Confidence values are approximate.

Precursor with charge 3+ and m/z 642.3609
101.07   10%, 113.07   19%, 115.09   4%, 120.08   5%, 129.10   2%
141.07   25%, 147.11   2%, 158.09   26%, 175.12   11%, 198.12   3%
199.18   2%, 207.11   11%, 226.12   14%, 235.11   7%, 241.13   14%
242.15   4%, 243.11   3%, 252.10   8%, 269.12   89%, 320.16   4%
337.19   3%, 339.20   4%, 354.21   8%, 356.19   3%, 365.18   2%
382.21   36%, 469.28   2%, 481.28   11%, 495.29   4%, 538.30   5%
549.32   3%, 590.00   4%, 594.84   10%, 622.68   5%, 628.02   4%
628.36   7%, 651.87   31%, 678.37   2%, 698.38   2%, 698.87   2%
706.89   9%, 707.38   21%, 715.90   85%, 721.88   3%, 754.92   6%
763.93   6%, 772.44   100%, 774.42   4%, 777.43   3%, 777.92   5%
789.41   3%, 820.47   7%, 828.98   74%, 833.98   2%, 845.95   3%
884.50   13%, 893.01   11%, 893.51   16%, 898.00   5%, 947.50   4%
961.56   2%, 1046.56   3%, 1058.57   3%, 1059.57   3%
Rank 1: [Carbamyl]-PQLLQNINGIIEAFRR - high
Formula: C85H141N27O24; Calculated mass: 1924.0643 Da; Error: -1.8 ppm; Bonds covered: 11 of 15; Protein match: Cornulin (CRNN, Q9UBG3); Protein's organism: Homo sapiens; Observed mass: 1924.061 Da
Assigned peaks: 175.12: y1, 549.32: y4, 678.37: y5, 961.56: y8, 481.28: y8++, 538.30: y9++, 594.84: y10++, 651.87: y11++, 715.90: y12++, 772.44: y13++, 828.98: y14++, 893.01: y15++, 141.07: b1, 269.12: b2, 382.21: b3, 495.29: b4, 158.09: y1-NH3, 774.42: y6-NH3, 1058.57: y9-NH3, 706.89: y12-H2O++, 707.38: y12-NH3++, 763.93: y13-NH3++, 820.47: y14-NH3++, 884.50: y15-NH3++, 252.10: b2-NH3, 365.18: b3-NH3, 947.50: b8-NH3, 113.07: a1, 241.13: a2, 354.21: a3, 242.15: internal QL, 243.11: internal QN, 356.19: internal LQN, 469.28: internal LLQN, 101.07: imm Q, 120.08: imm F, 893.51: y15++ M+1, 1059.57: y9-NH3 M+1

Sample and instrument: The biological source of the sample is Homo sapiens. Recorded for this sample: clinical group: histologically normal; time: adult; material: esophagus; extract: SDS-PAGE gel protein fractionation; method: gel fractionation, LTQ Orbitrap Velos; fraction: 19. Cleavage enzyme: trypsin. Fragmentation type: HCD.